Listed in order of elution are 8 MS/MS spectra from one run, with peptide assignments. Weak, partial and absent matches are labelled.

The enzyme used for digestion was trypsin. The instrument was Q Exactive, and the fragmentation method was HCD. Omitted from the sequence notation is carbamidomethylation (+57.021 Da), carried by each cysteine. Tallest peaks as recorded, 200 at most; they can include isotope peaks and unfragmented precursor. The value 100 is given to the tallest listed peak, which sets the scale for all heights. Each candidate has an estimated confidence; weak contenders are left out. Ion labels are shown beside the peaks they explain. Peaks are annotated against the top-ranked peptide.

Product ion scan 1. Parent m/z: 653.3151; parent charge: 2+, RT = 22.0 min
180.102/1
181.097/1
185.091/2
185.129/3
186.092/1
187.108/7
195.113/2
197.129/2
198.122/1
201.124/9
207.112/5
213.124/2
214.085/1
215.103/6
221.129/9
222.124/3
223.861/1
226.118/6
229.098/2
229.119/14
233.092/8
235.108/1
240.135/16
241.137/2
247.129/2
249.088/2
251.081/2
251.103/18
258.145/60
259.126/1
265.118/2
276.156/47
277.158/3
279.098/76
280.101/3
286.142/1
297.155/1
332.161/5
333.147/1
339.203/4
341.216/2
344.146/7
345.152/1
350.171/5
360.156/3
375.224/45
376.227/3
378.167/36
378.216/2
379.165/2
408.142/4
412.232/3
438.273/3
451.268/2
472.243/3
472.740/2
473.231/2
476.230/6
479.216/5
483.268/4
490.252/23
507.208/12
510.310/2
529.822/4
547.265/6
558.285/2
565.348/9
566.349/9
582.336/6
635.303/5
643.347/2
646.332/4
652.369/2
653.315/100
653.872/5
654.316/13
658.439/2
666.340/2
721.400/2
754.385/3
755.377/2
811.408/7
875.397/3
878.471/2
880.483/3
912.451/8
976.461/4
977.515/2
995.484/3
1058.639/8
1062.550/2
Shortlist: no peptide assigned

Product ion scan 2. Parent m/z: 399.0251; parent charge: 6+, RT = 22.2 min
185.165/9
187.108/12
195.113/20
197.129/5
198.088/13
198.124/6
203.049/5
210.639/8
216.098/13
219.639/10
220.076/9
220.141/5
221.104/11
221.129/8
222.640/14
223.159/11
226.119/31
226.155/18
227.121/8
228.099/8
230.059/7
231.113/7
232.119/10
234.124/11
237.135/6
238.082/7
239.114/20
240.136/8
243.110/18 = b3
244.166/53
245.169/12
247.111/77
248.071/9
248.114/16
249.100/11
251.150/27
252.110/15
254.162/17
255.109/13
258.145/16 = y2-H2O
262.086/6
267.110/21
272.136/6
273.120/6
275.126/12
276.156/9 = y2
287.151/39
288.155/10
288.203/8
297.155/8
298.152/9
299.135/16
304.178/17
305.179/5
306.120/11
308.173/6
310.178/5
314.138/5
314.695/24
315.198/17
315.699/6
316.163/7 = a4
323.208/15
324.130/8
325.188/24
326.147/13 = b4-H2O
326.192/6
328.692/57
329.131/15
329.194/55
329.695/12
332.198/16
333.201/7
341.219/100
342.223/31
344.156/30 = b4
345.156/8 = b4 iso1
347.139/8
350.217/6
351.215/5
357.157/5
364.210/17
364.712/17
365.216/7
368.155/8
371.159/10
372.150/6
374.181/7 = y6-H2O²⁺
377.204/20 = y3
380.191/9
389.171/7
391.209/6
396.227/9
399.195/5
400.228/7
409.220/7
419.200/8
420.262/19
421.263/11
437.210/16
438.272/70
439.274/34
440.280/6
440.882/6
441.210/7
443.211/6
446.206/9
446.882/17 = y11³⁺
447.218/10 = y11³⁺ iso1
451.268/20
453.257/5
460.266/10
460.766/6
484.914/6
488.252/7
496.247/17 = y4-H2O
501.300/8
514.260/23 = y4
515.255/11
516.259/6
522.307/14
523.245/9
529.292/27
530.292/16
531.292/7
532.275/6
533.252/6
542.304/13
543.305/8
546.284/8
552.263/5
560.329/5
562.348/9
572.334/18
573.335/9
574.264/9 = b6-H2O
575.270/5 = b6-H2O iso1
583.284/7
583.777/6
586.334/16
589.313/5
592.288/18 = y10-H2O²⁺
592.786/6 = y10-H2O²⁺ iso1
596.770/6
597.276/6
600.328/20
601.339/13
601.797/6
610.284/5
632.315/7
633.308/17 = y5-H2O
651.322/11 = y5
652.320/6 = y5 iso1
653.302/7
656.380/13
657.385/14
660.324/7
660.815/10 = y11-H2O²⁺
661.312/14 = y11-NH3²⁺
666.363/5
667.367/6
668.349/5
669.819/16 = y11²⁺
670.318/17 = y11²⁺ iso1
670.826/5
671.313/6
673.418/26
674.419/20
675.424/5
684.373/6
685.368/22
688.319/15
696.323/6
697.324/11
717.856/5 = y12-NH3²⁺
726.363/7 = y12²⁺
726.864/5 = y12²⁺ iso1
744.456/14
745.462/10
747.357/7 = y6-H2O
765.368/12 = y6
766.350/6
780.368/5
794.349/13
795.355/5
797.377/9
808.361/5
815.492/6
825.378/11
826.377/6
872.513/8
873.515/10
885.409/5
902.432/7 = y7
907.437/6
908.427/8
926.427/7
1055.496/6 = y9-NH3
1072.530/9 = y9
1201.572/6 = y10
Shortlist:
#1 AGNTFTCSVLHEGLHNHHTEK: 0.90
Mass error: +1.7 ppm; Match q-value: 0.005

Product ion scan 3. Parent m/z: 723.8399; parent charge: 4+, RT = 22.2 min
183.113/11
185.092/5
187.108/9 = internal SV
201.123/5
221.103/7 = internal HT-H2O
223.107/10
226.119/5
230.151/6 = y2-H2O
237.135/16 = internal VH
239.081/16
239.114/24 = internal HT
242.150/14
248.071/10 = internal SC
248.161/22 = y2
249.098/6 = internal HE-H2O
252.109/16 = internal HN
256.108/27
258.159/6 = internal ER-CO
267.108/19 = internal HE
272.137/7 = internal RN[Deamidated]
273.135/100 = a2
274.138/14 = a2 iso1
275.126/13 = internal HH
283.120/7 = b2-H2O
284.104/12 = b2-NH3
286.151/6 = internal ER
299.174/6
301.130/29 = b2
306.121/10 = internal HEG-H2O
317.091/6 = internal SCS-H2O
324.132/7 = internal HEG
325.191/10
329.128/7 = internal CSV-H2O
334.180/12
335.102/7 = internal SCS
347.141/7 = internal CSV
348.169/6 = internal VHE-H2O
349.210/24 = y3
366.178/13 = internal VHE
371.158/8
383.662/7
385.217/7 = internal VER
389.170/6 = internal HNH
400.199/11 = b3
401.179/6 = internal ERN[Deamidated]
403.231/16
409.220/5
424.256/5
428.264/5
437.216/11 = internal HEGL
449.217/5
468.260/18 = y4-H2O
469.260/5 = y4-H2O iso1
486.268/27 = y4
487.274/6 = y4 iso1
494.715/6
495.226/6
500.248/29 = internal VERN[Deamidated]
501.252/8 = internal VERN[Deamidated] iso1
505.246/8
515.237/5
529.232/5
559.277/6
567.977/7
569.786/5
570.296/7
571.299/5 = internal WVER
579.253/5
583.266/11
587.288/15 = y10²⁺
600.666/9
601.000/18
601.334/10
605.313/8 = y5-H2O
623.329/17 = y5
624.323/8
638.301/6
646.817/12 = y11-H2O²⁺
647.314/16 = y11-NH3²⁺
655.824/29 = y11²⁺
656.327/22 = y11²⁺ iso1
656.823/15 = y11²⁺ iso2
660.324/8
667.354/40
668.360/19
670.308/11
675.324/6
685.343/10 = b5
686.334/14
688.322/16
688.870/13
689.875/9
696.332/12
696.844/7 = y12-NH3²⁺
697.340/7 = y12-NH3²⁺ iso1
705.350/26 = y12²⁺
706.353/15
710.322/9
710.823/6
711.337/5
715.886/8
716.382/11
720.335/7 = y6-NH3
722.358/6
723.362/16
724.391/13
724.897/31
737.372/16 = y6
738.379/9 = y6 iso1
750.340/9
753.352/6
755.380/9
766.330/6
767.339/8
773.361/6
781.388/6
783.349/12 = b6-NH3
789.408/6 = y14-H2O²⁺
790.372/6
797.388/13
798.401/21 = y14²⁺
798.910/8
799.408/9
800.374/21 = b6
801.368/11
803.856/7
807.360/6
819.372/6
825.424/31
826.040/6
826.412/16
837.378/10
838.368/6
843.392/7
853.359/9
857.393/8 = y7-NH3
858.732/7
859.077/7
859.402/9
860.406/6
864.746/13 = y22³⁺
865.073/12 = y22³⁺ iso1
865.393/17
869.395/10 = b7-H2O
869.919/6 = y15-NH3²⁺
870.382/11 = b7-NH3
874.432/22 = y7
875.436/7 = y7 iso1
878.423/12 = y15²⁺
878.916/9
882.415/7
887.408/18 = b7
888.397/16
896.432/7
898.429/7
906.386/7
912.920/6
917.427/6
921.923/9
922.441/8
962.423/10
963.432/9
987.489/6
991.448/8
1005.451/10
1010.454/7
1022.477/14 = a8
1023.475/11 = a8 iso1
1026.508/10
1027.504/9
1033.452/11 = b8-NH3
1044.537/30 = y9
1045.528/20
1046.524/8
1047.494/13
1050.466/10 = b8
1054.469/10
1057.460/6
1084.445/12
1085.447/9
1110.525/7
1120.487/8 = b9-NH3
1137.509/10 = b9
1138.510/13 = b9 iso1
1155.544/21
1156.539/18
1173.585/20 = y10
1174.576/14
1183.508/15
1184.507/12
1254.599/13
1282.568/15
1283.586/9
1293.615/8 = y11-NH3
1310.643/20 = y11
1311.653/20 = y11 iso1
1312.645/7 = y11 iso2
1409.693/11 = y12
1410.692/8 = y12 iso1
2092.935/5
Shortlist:
#1 NWVERN[Deamidated]SYSCSVVHEGLHNHHTTK: 0.95
Mass error: +5.1 ppm; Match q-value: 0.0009

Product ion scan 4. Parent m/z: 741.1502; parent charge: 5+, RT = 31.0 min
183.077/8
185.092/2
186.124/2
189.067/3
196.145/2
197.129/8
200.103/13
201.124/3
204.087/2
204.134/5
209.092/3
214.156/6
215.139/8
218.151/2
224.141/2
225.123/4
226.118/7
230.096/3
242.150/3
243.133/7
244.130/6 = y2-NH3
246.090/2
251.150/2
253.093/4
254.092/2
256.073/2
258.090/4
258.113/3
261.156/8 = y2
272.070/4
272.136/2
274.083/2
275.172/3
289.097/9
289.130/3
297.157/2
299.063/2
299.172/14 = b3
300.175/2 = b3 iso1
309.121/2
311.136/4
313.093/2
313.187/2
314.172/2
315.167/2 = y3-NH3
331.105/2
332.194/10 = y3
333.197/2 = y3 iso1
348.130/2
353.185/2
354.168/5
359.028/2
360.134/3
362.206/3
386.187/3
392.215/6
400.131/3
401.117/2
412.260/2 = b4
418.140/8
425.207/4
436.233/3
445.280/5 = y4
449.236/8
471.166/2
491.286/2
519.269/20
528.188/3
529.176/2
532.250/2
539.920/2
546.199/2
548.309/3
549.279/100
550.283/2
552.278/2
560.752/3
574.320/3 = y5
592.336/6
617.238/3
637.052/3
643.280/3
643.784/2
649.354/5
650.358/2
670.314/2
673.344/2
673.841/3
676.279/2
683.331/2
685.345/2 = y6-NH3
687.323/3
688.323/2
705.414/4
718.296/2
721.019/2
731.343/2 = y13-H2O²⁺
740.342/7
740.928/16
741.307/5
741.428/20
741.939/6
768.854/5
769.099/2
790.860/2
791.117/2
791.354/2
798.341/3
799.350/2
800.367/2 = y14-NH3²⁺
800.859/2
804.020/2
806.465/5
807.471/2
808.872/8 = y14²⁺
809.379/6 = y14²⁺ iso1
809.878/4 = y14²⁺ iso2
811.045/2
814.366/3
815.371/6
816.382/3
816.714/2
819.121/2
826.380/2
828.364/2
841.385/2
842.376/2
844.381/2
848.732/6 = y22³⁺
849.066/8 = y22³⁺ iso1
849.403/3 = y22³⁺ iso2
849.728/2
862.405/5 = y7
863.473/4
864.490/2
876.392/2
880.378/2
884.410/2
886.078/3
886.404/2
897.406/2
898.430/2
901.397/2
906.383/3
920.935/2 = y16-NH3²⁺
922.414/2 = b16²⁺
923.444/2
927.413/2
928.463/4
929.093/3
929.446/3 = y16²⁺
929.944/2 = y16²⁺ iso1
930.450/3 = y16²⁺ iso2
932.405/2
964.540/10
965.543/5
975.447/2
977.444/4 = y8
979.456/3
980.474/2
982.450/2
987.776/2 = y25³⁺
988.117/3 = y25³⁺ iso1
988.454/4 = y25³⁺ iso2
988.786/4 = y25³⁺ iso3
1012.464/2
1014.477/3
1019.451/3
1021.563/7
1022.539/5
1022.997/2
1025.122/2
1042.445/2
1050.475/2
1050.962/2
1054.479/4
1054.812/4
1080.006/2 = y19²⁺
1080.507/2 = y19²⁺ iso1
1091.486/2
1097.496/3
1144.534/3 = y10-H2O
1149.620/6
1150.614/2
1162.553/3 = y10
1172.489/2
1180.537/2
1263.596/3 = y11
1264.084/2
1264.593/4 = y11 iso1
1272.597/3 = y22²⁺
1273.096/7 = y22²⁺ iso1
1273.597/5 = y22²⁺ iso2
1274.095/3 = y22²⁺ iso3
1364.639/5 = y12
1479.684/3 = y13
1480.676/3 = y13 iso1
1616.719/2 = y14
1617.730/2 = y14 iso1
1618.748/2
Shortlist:
#1 VAQLEAQCQEPCKDSVQIHDTTGKDCQEIANK at M+1: 0.90

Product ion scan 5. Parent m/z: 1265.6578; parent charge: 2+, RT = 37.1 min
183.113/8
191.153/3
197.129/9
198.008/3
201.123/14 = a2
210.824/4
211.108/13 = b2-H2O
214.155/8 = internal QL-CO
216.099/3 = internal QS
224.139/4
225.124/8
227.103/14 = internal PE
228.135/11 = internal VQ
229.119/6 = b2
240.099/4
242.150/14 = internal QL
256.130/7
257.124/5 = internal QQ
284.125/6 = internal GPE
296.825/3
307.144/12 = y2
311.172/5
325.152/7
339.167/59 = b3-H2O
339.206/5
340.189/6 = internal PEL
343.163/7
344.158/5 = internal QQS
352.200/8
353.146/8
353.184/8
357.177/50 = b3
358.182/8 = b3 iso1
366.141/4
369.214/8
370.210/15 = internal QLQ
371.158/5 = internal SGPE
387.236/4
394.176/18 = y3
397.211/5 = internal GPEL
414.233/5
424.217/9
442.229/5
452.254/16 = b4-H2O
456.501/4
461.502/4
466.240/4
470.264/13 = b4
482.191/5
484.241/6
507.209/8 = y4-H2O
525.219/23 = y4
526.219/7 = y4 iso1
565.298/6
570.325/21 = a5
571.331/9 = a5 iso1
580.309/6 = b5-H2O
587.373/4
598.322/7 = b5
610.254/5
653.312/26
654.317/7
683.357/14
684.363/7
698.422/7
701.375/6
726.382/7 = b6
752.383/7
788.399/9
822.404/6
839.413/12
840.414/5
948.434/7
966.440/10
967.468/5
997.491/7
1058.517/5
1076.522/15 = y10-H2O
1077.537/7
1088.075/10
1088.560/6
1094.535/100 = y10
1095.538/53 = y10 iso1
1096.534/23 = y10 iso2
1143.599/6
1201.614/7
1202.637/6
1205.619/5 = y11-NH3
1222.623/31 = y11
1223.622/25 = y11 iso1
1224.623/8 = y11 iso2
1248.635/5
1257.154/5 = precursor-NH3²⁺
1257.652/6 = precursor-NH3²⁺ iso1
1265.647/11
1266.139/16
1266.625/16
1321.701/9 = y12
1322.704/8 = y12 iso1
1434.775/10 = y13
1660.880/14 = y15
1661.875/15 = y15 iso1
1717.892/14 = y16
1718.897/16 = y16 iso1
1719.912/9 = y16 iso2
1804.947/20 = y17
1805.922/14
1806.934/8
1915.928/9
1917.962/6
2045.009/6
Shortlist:
#1 EVQLQQSGPELVKP[Oxidation]GASVK[Methyl]MSCK: 0.80
#2 EVQLQQSGPELVKPGASVK[Methyl]M[Oxidation]SCK: 0.10
Too few site-determining ions to place the modification firmly.

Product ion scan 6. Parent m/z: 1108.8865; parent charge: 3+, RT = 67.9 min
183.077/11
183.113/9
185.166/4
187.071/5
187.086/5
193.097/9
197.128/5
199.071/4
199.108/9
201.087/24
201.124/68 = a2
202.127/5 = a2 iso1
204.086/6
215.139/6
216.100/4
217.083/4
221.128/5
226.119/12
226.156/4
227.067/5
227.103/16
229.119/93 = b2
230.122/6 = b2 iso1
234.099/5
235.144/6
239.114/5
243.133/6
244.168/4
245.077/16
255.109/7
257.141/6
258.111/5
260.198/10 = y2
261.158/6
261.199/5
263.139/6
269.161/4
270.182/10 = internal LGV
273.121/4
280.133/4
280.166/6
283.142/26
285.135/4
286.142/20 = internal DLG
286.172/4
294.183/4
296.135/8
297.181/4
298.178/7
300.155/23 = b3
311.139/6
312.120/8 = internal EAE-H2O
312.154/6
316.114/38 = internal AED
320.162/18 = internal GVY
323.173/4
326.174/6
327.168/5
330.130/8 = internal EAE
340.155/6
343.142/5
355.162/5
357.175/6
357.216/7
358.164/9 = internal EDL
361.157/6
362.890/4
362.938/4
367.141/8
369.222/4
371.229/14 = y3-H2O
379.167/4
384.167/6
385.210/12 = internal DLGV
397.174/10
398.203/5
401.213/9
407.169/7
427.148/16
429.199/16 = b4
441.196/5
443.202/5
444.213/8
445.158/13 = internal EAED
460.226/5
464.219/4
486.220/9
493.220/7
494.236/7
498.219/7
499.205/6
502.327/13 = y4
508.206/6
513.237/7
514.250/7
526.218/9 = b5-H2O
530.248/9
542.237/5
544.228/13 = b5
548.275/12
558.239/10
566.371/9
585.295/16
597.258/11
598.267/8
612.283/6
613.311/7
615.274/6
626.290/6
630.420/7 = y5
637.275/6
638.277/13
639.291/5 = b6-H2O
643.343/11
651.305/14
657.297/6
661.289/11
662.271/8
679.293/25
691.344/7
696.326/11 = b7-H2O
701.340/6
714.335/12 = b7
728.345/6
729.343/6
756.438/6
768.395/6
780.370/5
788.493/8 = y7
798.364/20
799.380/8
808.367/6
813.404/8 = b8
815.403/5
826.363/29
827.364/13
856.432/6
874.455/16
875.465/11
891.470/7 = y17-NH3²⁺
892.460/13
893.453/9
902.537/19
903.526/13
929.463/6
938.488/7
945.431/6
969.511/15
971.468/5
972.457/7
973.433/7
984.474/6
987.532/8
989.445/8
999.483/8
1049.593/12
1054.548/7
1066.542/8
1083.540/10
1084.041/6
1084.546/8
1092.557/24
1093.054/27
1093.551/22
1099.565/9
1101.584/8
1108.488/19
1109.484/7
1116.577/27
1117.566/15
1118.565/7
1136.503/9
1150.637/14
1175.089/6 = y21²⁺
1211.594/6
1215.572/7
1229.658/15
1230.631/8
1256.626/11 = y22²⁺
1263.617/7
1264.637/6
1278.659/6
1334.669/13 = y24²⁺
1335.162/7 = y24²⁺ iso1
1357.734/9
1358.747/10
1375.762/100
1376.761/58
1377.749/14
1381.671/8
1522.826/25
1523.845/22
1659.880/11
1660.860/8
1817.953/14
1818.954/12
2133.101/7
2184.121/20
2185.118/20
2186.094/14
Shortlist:
#1 VEAEDLGVYYCVQGT[Dehydrated]HFPLTFGAGTKLELK: 0.20
#2 VEAEDLGVYYCVQGTHFPLT[Dehydrated]FGAGTKLELK: 0.15
#3 other: 0.65
Too few site-determining ions to place the modification firmly.

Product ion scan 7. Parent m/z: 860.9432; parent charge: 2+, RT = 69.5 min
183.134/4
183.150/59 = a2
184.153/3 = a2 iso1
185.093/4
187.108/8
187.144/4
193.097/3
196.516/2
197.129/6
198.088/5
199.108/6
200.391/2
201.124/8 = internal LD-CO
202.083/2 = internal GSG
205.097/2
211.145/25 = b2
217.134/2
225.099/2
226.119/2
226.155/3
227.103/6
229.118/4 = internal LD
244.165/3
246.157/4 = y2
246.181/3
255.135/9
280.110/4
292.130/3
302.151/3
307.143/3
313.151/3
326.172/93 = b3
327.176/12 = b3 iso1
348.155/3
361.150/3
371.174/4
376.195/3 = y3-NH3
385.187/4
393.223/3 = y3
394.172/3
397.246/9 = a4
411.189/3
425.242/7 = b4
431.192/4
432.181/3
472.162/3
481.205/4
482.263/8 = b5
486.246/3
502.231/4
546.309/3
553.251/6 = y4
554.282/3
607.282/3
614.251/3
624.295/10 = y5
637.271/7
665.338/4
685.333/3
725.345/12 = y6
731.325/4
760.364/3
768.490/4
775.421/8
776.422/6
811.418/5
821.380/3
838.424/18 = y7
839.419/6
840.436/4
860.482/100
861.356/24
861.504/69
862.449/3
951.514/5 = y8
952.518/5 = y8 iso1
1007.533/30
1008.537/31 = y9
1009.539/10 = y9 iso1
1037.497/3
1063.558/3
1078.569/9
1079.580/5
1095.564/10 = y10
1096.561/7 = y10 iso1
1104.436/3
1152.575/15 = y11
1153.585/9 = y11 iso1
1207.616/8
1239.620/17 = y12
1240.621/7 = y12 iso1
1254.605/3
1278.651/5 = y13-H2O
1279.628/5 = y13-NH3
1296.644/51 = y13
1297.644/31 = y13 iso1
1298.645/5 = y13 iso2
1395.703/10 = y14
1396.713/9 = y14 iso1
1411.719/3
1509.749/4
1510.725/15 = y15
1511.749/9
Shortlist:
#1 [Delta:H(2)C(2)]-ALDVGSGSGILTACFAR: 0.85
#2 other: 0.15
Mass error: +6.1 ppm; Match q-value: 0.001

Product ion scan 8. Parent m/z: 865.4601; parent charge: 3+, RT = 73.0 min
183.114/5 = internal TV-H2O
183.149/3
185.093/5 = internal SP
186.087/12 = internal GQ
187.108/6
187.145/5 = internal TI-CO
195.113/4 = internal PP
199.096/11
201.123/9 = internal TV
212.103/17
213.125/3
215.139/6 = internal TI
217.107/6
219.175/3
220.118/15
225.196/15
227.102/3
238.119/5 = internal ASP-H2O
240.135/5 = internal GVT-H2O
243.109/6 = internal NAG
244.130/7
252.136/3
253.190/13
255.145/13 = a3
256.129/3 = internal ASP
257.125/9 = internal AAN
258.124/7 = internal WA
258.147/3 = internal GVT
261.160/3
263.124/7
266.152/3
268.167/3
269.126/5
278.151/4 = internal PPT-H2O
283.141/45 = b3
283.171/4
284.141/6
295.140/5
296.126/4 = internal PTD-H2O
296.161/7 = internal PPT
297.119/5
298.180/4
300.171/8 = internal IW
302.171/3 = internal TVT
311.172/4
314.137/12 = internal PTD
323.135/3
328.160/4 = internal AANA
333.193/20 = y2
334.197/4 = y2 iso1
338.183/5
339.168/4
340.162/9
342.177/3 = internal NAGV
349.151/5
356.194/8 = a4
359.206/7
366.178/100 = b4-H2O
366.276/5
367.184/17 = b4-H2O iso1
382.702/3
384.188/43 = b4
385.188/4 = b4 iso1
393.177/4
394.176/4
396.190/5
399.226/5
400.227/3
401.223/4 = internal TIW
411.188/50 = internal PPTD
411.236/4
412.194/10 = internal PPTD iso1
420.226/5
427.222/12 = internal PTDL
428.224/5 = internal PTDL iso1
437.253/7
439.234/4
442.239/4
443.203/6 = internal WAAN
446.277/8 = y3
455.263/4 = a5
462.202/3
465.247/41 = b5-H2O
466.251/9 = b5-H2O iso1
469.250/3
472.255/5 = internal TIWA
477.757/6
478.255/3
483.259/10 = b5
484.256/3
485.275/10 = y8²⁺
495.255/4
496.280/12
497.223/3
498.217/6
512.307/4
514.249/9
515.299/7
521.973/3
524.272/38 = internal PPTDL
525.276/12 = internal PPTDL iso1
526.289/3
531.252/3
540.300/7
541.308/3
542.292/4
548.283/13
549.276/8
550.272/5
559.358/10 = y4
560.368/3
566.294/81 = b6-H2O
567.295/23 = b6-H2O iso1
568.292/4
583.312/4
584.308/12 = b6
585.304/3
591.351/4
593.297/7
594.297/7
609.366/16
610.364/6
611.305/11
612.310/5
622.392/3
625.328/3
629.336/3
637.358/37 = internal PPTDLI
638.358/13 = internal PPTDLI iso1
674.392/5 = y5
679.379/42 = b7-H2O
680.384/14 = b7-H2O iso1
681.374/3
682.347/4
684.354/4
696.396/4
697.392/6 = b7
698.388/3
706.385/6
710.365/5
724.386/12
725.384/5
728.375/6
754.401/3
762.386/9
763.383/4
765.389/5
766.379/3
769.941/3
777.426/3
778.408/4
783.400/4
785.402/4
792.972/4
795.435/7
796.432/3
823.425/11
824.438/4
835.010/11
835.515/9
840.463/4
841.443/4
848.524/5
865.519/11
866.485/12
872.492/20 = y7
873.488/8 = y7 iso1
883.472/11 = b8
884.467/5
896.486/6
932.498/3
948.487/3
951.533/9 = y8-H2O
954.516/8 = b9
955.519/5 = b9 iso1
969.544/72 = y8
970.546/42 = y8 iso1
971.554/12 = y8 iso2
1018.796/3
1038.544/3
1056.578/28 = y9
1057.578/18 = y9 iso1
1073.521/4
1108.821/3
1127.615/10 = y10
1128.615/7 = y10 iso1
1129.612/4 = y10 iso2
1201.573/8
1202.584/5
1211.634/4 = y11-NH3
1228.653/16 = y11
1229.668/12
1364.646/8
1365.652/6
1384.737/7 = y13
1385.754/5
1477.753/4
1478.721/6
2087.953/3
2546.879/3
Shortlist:
#1 [Delta:H(2)C(2)]-AGQTVTIWAANAGVTASPPTDLIWK: 0.90
Mass error: +1.7 ppm; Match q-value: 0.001